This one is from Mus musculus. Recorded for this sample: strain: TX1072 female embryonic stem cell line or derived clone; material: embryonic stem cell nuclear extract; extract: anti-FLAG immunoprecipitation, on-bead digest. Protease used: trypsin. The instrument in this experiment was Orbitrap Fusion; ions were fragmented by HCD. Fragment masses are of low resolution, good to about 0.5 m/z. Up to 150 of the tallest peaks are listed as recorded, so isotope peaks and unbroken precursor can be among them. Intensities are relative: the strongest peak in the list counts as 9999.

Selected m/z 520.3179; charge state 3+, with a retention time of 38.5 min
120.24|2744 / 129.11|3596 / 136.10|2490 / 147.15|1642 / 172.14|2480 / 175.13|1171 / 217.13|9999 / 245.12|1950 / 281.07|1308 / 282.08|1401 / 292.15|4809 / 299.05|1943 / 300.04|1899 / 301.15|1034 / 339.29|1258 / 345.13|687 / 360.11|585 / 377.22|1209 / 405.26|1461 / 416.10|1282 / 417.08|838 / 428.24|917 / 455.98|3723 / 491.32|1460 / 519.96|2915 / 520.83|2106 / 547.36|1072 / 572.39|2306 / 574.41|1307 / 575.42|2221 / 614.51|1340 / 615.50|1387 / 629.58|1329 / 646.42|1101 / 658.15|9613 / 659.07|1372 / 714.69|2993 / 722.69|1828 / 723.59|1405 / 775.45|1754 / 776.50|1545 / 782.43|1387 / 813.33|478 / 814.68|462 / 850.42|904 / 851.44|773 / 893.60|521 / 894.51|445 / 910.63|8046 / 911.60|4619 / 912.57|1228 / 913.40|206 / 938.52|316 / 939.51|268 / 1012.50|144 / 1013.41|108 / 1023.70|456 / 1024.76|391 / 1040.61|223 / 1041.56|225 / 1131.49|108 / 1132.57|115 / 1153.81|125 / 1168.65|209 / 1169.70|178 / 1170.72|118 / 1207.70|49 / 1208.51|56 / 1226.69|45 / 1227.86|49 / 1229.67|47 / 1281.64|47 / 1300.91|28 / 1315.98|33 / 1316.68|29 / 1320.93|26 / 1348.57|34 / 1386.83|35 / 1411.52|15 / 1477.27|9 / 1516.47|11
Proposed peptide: MLSGFIPLKPTVKK - high, 99%
Formula: C74H127N17O17S | Theoretical neutral mass: 1557.9317 Da
Interpreted peaks: 120.24 = imm F | 129.11 = y1-H2O | 147.15 = y1 | 217.13 = a2 | 245.12 = b2 | 455.98 = y8^2 | 572.39 = y5 | 614.51 = y11^2 | 658.15 = y12^2 | 714.69 = y13^2 | 813.33 = y7 | 893.60 = y8-NH3 | 910.63 = y8 | 911.60 = y8 iso1 | 1023.70 = y9 | 1168.65 = b11-NH3 | 1169.70 = b11-NH3 iso1 | 1227.86 = y11